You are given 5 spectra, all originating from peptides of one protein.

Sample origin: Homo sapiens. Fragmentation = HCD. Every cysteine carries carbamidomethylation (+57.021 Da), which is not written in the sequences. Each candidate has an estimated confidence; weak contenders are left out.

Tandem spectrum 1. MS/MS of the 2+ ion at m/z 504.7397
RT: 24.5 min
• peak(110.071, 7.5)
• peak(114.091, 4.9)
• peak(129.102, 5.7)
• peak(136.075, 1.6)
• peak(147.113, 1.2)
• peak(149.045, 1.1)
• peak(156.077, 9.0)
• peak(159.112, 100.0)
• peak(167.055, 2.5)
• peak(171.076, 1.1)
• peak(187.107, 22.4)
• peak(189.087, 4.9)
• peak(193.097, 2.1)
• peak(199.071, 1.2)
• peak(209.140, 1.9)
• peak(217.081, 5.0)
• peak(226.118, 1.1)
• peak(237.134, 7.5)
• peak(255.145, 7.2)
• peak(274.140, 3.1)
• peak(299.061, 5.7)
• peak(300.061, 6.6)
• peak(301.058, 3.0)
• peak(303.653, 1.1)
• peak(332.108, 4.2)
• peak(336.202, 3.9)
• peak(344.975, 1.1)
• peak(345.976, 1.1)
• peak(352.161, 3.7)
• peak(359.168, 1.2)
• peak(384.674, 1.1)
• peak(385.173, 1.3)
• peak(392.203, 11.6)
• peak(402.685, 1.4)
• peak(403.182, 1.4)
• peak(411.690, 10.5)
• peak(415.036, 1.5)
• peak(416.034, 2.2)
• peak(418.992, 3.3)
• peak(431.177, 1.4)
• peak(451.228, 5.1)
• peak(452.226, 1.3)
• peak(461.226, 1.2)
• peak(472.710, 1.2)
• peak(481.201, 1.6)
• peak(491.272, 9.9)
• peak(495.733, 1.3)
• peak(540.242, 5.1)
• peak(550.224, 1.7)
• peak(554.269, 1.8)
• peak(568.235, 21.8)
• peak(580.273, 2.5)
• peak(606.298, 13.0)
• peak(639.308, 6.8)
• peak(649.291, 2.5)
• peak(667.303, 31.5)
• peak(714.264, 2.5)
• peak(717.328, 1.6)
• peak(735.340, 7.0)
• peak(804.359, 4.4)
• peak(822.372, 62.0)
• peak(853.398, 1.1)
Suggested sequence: SVSEDVHVH
How sure: near certain
Matched peaks: a2 = 159.11; y7 = 822.37; b2 = 187.11; y5 = 606.30; y3 = 392.20; y7 2+ = 411.69; y4 = 491.27; y1 = 156.08; imm(H) = 110.07; y2-H2O = 237.13; y2 = 255.15; y6 = 735.34; int(DVHV) = 451.23; int(SE) = 217.08; int(SE-CO) = 189.09; y7-H2O = 804.36; int(SED) = 332.11; int(VHV) = 336.20; int(DVH) = 352.16; b3 = 274.14; int(EDVH) = 481.20; y6-H2O = 717.33; int(VSED) = 431.18; b4 = 403.18; y7-H2O 2+ = 402.69; prec-H2O 2+ = 495.73; b4-H2O = 385.17; y6-H2O 2+ = 359.17; y8 2+ = 461.23; int(SE-H2O) = 199.07; y5 2+ = 303.65; b8 = 853.40

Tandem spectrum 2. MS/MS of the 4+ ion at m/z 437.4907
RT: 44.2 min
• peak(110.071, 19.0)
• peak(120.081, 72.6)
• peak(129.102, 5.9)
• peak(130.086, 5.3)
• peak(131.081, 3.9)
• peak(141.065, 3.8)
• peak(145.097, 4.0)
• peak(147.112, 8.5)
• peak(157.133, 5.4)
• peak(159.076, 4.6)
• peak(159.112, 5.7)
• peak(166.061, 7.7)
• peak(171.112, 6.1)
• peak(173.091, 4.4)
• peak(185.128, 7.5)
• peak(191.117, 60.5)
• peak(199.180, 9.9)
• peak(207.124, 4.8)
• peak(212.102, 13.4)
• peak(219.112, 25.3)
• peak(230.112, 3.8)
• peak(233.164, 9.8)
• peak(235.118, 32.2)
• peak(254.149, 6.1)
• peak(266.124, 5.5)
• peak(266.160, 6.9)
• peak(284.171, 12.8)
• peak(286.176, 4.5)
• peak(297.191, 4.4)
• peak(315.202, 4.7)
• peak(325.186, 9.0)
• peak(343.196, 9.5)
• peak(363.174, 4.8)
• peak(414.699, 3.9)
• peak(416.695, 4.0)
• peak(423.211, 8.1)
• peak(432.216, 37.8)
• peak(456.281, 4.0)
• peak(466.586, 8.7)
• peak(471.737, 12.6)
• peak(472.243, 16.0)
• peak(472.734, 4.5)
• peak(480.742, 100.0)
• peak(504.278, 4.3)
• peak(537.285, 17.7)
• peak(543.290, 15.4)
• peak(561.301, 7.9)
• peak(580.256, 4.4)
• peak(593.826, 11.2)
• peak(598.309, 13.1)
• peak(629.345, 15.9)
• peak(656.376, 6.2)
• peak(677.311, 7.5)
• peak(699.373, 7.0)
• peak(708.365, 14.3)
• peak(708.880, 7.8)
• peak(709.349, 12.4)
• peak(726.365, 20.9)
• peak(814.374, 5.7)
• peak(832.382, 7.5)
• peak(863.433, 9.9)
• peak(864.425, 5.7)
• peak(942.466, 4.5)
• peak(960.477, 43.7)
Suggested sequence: AFLGTALLPHQWQHK
How sure: near certain
Matched peaks: y7 2+ = 480.74; imm(F) = 120.08; a2 = 191.12; y7 = 960.48; y6 2+ = 432.22; int(PH) = 235.12; b2 = 219.11; y5 = 726.37; imm(H) = 110.07; y8 2+ = 537.29; y10 2+ = 629.35; b6-H2O = 543.29; int(GTA-H2O) = 212.10; y4 = 598.31; y2 = 284.17; y9 2+ = 593.83; int(LGTA) = 343.20; y1 = 147.11; b6 = 561.30; int(PHQWQ) = 677.31; int(AL) = 185.13; y12-H2O 2+ = 699.37; y2-H2O = 266.16; b7-H2O = 656.38; int(LG) = 171.11; y1-H2O = 129.10; int(PHQWQH) = 814.37; int(HQ) = 266.12; int(AL-CO) = 157.13; y1-NH3 = 130.09; int(PH-CO) = 207.12; int(PHQ) = 363.17; int(GT) = 159.08; int(TAL) = 286.18; int(TA) = 173.09; int(TA-CO) = 145.10; int(GT-CO) = 131.08; int(GT-H2O) = 141.07; int(GTA) = 230.11

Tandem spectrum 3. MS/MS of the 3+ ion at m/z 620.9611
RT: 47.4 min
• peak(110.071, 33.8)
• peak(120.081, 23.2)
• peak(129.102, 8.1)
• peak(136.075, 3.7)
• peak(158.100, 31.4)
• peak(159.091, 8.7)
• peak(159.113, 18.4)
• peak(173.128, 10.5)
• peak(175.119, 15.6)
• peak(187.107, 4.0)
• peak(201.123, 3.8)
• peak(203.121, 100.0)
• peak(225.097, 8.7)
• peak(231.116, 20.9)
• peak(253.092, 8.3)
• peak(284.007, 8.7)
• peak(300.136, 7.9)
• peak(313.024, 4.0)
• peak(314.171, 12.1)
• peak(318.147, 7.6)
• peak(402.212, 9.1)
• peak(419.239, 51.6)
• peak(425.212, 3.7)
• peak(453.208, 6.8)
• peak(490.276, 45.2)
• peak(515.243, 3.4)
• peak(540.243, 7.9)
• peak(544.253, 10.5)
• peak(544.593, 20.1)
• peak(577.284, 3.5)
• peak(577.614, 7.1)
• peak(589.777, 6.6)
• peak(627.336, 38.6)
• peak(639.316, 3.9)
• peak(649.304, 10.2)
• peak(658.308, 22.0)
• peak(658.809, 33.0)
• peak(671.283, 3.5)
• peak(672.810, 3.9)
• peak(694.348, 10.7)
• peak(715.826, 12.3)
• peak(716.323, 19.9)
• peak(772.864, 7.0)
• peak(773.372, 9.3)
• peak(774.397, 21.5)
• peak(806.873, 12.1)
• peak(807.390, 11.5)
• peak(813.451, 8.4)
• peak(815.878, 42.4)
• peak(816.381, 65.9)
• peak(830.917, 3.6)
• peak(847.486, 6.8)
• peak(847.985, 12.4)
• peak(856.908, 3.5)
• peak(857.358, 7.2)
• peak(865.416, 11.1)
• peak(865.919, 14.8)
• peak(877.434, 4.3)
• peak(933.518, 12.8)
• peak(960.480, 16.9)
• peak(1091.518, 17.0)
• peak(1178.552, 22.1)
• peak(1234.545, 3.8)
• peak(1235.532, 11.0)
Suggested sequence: MVSLDHSMWFHAPFR
How sure: near certain
Matched peaks: a2 = 203.12; y13 2+ iso1 = 816.38; y3 = 419.24; y4 = 490.28; y13 2+ = 815.88; y5 = 627.34; imm(H) = 110.07; y10 2+ iso1 = 658.81; imm(F) = 120.08; y9 = 1178.55; y10 2+ = 658.31; y6 = 774.40; b2 = 231.12; y11 2+ iso1 = 716.32; int(VS-CO) = 159.11; y8 = 1091.52; y7 = 960.48; y1 = 175.12; y14 2+ iso1 = 865.92; y11 2+ = 715.83; y5 2+ = 314.17; y13-H2O 2+ = 806.87; y14 2+ = 865.42; y13 3+ = 544.25; int(SL-CO) = 173.13; y10-H2O 2+ = 649.30; y3-NH3 = 402.21; imm(W) = 159.09; int(HS) = 225.10; int(DH) = 253.09; b3-H2O = 300.14; b3 = 318.15; int(SLDH) = 453.21; y9 2+ = 589.78; int(VS) = 187.11; int(SL) = 201.12; b10 = 1234.55; y14-NH3 2+ = 856.91; y12 3+ = 515.24

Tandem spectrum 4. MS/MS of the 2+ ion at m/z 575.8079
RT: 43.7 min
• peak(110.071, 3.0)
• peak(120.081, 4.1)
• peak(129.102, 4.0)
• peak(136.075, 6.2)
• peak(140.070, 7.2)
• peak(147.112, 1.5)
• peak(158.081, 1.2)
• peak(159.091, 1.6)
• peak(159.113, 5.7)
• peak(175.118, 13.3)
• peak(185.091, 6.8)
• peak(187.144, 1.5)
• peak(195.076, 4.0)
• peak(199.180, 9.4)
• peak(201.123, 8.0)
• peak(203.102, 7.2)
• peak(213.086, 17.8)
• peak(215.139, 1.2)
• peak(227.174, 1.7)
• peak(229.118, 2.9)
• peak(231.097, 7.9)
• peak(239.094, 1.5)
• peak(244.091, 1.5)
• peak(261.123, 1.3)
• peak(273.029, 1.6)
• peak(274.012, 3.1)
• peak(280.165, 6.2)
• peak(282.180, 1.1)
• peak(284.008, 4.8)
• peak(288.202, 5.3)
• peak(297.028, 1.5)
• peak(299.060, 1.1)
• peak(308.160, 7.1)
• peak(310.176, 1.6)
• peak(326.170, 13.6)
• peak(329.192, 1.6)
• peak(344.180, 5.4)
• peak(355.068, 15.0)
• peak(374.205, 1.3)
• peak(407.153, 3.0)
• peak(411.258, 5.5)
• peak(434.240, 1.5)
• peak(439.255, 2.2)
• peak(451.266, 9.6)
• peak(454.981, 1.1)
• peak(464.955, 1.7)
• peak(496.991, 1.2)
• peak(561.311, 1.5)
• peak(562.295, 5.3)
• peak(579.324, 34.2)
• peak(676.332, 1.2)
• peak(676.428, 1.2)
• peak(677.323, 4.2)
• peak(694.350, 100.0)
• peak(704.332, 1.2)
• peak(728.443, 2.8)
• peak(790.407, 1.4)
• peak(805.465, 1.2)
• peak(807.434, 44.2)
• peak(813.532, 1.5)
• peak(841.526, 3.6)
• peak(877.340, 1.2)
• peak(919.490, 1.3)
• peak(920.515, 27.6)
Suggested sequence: ETLIDQYLR
How sure: near certain
Matched peaks: y5 = 694.35; y6 = 807.43; y4 = 579.32; y7 = 920.52; b2-H2O = 213.09; b3-H2O = 326.17; y1 = 175.12; y3 = 451.27; int(LI-CO) = 199.18; int(ID-CO) = 201.12; b2 = 231.10; a2 = 203.10; imm(Y) = 136.08; b3 = 344.18; y2 = 288.20; y4-NH3 = 562.30; y5-NH3 = 677.32; int(DQY) = 407.15; int(ID) = 229.12; b4-H2O = 439.26; int(LI) = 227.17; y4-H2O = 561.31; int(DQ) = 244.09; y3-NH3 = 434.24; int(TL-CO) = 187.14; y6-NH3 = 790.41; int(TL) = 215.14

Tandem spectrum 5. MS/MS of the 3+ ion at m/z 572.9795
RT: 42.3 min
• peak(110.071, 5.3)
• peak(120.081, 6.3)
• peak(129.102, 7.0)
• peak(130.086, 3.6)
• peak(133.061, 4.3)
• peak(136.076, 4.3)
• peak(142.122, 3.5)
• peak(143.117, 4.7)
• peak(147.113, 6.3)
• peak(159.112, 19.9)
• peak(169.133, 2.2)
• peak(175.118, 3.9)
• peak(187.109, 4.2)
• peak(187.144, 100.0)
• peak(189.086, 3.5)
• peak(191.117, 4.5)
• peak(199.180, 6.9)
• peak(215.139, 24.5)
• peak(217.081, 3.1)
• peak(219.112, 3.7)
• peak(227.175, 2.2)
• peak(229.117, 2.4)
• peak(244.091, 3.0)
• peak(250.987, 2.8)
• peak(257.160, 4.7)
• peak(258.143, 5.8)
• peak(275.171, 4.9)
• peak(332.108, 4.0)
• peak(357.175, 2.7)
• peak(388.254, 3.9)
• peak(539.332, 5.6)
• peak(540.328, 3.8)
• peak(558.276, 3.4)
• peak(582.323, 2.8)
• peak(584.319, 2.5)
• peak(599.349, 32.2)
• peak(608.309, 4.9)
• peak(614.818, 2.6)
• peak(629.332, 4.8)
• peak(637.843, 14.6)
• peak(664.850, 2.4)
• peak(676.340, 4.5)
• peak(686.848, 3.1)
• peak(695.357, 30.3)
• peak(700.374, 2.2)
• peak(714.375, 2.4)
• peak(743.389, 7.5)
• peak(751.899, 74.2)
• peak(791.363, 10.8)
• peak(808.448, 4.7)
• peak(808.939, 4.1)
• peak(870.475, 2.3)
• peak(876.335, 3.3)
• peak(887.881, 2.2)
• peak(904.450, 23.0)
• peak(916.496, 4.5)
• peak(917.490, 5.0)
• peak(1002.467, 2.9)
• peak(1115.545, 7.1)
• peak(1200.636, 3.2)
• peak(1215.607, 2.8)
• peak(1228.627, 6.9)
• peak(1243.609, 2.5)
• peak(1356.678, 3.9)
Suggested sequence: TLIDQYLRDPNLQK
How sure: near certain
Matched peaks: a2 = 187.14; y12 2+ = 751.90; y5 = 599.35; y11 2+ = 695.36; b2 = 215.14; y10 2+ = 637.84; y12-NH3 2+ = 743.39; y1-H2O = 129.10; int(LI-CO) = 199.18; y1 = 147.11; y2-NH3 = 258.14; y2 = 275.17; y10-NH3 2+ = 629.33; y2-H2O = 257.16; y13 2+ = 808.45; imm(Y) = 136.08; y3 = 388.25; y1-NH3 = 130.09; y11-NH3 2+ = 686.85; int(DQ) = 244.09; y5-NH3 = 582.32; int(IDQ) = 357.18; y6 = 714.38; int(ID) = 229.12; y7 = 870.48; int(LI) = 227.18

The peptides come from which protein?
Acyl-coenzyme A thioesterase 8 (ACOT8, O14734).

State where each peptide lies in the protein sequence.
SVSEDVHVH (70-78), ETLIDQYLR (155-163), TLIDQYLRDPNLQK (156-169), AFLGTALLPHQWQHK (234-248), MVSLDHSMWFHAPFR (252-266).

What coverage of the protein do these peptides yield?
The protein has 319 residues and they cover 54 of them (17%).